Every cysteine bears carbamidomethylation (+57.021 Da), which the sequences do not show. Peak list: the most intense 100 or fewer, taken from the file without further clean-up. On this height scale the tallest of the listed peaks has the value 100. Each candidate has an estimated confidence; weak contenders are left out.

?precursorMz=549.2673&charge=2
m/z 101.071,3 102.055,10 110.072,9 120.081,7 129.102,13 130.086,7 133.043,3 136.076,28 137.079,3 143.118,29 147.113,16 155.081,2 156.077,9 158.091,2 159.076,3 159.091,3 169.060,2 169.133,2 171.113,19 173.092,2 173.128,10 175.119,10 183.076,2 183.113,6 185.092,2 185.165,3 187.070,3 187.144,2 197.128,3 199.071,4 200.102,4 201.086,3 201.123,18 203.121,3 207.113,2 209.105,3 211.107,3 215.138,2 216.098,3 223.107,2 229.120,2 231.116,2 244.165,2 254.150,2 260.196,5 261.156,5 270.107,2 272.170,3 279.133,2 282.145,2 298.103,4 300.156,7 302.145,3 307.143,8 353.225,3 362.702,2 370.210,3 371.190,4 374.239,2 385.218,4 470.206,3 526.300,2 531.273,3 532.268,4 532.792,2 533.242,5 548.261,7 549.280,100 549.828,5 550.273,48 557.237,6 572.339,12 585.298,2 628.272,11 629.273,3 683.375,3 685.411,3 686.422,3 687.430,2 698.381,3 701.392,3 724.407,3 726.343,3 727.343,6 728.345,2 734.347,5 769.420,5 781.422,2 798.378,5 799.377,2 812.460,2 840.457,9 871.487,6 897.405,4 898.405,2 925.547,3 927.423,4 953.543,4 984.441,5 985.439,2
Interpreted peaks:
147.113	y1 +K
307.143	y2 +C
470.206	y3 +Y
557.237	y4 +S
628.272	y5 +A
727.343	y6 +V
798.378	y7 +A
927.423	y8 +E
171.113	b2 +GL
300.156	b3 +E
371.190	b4 +A
129.102	y1-H2O
130.086	y1-NH3
282.145	b3-H2O
143.118	a2
102.055	immonium E
133.043	immonium C(cam)
136.076	immonium Y
137.079	immonium Y isotope
629.273	y5 isotope
728.345	y6 isotope
799.377	y7 isotope
Match: GLEAVASYCK [99%]
Mods: only the fixed ones | Chemical formula: C47H76N12O16S | Calculated mass: 1096.5223 Da | Error: -2.0 ppm | Backbone bonds with an ion: 8 of 9 | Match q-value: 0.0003

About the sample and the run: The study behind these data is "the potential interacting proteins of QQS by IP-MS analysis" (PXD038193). Sample: Arabidopsis thaliana. Recorded for this sample: material: anthers; time: flower stage 12-15; genotype: QQS overexpression (35S:QQS-Flag); extract: anti-FLAG immunoprecipitation. Protease for the digest: trypsin. For these measurements the instrument was LTQ and fragmentation was done by HCD.